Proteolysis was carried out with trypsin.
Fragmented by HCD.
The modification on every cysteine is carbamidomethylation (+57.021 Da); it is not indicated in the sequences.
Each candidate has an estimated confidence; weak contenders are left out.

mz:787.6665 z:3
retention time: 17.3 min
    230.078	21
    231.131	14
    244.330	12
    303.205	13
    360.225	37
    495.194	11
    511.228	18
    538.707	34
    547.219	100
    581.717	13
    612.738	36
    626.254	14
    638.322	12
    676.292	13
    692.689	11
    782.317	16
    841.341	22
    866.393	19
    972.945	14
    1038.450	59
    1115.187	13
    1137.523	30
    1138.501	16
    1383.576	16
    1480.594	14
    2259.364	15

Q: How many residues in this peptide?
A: The peptide has 22 residues.

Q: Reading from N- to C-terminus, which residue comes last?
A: Lysine (K)

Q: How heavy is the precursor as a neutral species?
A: With 1.00728 as the proton mass, (m/z − 1.00728) × 3 = 2359.978 Da.

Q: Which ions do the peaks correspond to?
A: b2 at 230.078, y3 at 303.205, y4 at 360.225, b10-NH3²⁺ at 538.707, b10²⁺ at 547.219, b11²⁺ at 612.738, b6 at 626.254, y6 at 638.322, b8 at 841.341, y8 at 866.393, y10 at 1038.450, y11 at 1137.523, y13 at 1383.576

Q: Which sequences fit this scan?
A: NDSTHANTHDMVGDNNYDGGVK
Match confidence: confident